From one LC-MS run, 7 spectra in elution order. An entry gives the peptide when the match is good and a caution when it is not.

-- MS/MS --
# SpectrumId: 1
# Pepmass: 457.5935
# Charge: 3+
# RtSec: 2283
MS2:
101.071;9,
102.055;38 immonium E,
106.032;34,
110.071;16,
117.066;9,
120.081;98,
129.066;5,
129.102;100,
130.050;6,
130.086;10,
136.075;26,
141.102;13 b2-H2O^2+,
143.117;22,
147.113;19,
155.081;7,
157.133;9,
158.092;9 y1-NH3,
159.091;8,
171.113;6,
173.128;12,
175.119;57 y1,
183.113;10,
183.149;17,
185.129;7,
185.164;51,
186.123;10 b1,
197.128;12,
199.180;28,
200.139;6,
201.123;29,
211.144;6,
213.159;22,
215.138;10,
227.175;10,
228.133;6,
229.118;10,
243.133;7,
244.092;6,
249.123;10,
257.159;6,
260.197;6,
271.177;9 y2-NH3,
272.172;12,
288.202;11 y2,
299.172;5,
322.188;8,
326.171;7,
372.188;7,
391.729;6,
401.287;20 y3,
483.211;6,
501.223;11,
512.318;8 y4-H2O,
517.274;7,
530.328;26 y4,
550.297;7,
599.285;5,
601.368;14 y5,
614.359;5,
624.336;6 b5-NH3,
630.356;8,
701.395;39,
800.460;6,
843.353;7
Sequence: (cam)-KLEVNEAELLR (40%); alternatively KLE(cam)VNEAELLR (20%); alternatively K(cam)LEVNEAELLR (10%)
The site of the modification is ambiguous.

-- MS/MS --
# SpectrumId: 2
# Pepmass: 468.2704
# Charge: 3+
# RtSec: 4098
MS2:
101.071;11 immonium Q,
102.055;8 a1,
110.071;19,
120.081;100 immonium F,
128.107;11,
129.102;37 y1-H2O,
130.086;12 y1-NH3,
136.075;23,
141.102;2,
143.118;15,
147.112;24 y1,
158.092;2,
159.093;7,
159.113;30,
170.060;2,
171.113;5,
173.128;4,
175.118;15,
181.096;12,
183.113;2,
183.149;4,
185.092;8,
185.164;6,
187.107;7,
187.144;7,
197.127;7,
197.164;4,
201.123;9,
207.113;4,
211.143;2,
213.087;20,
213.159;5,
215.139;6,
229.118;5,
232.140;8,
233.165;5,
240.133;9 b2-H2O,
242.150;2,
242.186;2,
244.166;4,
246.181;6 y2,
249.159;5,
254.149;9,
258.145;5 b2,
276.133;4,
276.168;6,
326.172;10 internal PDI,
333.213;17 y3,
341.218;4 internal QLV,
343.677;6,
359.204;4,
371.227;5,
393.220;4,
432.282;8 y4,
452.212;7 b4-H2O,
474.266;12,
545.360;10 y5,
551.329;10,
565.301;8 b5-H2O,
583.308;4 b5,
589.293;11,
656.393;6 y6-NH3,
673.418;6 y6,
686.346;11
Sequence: EKPDIFQLVSVK (90%)
Error: +1.9 ppm; Order not shown by the fragments: E1-K2, P3-I5

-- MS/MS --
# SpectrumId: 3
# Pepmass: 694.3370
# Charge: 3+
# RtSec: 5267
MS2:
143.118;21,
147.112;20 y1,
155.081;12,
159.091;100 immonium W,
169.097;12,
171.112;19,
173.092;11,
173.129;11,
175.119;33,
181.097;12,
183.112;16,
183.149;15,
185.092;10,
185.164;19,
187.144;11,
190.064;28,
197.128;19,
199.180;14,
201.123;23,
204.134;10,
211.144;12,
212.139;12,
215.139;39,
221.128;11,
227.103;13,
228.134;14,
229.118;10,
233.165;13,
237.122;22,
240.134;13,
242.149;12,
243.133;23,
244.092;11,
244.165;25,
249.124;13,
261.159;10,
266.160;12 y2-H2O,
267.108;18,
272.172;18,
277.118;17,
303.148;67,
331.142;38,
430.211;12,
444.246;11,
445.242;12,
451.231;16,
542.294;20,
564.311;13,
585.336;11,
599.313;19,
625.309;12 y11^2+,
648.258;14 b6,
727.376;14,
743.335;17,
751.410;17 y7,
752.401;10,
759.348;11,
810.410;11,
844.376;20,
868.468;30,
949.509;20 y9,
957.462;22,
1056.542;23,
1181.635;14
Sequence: (cam)-VGDFGDAINWPTPGEIAHK (35%)

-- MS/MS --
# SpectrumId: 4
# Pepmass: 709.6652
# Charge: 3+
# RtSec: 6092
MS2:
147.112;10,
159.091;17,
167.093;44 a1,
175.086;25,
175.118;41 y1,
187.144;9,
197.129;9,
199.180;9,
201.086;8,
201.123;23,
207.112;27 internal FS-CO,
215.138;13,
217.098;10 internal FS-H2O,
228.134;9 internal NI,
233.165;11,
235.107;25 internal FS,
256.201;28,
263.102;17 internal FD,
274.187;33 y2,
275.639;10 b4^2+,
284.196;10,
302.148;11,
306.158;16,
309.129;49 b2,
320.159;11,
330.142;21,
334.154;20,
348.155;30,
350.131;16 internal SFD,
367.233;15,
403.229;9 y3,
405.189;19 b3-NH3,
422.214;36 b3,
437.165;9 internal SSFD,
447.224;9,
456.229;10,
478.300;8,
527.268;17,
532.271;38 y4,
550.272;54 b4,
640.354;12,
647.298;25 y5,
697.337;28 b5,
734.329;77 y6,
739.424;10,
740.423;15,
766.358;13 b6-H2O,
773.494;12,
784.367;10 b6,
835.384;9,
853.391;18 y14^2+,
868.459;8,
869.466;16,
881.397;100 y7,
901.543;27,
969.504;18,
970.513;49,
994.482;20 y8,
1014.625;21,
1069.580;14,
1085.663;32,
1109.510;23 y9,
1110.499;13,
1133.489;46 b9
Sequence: (cam)-HNIQFSSFDIFSDEEVR (65%); alternatively H(cam)NIQFSSFDIFSDEEVR (10%)
The site of the modification is ambiguous.

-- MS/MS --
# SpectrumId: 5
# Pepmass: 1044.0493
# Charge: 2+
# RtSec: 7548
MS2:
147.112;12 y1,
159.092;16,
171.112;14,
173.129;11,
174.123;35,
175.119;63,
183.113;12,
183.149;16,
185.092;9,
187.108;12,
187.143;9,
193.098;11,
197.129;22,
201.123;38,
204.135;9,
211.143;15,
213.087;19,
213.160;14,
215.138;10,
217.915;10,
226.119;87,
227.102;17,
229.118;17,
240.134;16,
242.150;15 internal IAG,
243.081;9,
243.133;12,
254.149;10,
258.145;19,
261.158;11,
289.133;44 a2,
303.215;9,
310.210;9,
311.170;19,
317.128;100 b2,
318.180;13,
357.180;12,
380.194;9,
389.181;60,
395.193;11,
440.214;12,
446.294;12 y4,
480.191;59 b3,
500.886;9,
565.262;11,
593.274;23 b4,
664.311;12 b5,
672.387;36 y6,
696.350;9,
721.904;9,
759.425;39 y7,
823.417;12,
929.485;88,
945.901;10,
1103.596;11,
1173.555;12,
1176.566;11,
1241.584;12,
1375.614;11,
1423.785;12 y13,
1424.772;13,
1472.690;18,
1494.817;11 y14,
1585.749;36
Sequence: (cam)-VC(cam)YIAGFFLTVSPESVLK (40%)

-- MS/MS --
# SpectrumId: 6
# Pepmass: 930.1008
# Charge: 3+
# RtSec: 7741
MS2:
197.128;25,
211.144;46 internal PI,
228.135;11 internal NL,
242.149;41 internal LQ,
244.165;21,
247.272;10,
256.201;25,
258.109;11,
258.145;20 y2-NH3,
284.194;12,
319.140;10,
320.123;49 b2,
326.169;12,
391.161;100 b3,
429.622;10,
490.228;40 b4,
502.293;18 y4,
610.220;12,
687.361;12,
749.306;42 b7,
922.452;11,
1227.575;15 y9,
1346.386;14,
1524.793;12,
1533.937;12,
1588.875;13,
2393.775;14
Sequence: (cam)-FDAVSGDYYPIIYFNDYWNLQK (40%)

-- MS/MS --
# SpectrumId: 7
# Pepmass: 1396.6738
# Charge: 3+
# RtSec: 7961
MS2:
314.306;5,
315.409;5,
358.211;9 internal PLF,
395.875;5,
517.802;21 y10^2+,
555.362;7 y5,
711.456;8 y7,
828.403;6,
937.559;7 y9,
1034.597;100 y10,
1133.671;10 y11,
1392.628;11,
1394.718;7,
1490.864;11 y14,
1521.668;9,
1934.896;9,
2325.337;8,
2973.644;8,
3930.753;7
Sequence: YQALFHDFIDAAEWEDIIN(deam)EC(cam)DPLFVPPEGVPLGLR via the M+1 peak (35%); alternatively YQALFHDFIDAAEWEDIINEC(cam)DPLFVPPEGVPLGLR via the M+2 peak (10%); alternatively YQ(deam)ALFHDFIDAAEWEDIINEC(cam)DPLFVPPEGVPLGLR via the M+1 peak (10%)
The extra dalton could be deamidation or an isotope peak.

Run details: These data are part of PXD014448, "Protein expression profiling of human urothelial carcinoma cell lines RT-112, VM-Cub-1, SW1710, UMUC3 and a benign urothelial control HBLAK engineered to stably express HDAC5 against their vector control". Taxonomy: Homo sapiens. Recorded for this sample: strain: UM-UC-3; material: cultured cells; genotype: empty vector control; health: urothelial carcinoma; medium: DMEM GlutaMAX with 10% fetal calf serum. The proteins underwent trypsin digestion. Fragmentation: HCD; instrument: Q Exactive.